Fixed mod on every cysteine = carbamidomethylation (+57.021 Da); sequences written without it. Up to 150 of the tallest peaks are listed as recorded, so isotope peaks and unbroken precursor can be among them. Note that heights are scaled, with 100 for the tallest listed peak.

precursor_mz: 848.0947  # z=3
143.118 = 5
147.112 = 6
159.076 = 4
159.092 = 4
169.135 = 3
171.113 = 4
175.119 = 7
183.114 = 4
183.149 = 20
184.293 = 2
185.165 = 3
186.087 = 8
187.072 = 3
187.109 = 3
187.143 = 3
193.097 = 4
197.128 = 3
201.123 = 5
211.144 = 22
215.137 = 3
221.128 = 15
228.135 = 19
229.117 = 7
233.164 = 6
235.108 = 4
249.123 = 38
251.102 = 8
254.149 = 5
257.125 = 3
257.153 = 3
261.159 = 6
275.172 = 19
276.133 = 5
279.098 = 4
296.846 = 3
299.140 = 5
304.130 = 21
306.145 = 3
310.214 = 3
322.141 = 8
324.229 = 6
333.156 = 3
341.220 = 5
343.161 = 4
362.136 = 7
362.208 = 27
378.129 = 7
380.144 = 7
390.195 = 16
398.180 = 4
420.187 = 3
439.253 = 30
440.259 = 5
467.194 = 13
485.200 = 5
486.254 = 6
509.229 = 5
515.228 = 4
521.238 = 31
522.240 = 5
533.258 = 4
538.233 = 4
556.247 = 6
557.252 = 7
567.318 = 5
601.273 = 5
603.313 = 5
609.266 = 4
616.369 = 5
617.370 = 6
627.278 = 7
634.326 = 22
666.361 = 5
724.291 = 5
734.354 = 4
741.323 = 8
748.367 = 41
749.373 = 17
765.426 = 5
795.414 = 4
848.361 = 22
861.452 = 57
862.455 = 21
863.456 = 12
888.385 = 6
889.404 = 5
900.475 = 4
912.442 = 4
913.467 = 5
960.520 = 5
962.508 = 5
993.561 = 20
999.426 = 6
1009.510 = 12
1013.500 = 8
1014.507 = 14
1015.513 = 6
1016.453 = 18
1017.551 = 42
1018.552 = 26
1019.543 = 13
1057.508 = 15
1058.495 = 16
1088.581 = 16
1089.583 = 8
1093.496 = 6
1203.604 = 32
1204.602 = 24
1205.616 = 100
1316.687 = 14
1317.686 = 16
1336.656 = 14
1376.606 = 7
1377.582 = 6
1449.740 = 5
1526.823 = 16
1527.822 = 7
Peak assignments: 147.112 y_1 +K, 275.172 y_3 +GA, 390.195 y_4 +D, 521.238 y_5 +M, 634.326 y_6 +I, 748.367 y_7 +N, 861.452 y_8 +L, 960.520 y_9 +V, 1017.551 y_10 +G, 1088.581 y_11 +A, 1203.604 y_12 +D, 1316.687 y_13 +L, 1526.823 y_15 +PL, 159.076 b_2 +AS, 322.141 b_3 +Y, 485.200 b_4 +Y, 556.247 b_5 +A, 627.278 b_6 +A, 741.323 b_7 +N, 888.385 b_8 +F, 1016.453 b_9 +Q, 201.123 y_2-NH3, 304.130 b_3-H2O, 467.194 b_4-H2O, 538.233 b_5-H2O, 609.266 b_6-H2O, 724.291 b_7-NH3, 999.426 b_9-NH3, 228.135 internal AGV, 257.125 internal AAN, 306.145 internal YAA, 324.229 internal PLL, 333.156 internal ANF, 341.220 internal LNI, 343.161 internal DAGV, 420.187 internal YAAN, 439.253 internal PLLD, 567.318 internal PLLDAG, 440.259 internal PLLD isotope, 522.240 y_5 isotope, 749.373 y_7 isotope, 862.455 y_8 isotope, 863.456 y_8 2nd isotope, 1018.552 y_10 isotope, 1089.583 y_11 isotope, 1204.602 y_12 isotope, 1317.686 y_13 isotope, 1527.822 y_15 isotope
Potential peptides:
1. ASYYAANFQPLLDAGVLNIMDGAK (0.99)
Modified residues: none
Elemental formula: C115H176N28O35S
Calculated mass: 2541.2574 Da
Precursor mass error: +1.9 ppm
Bond coverage: 20 of 23
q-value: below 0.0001
Protein: Putative metal-dependent hydrolase (Bd2896, Q6MJ87)
Protein positions: 154-177

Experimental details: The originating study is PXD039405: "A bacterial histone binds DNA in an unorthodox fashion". Sample conditions: organism: Bdellovibrio bacteriovorus; material: cells; extract: whole cell extract; method: Q Exactive, HCD, 120 min gradient. The digest was prepared with trypsin. The technique used to fragment the peptides was HCD.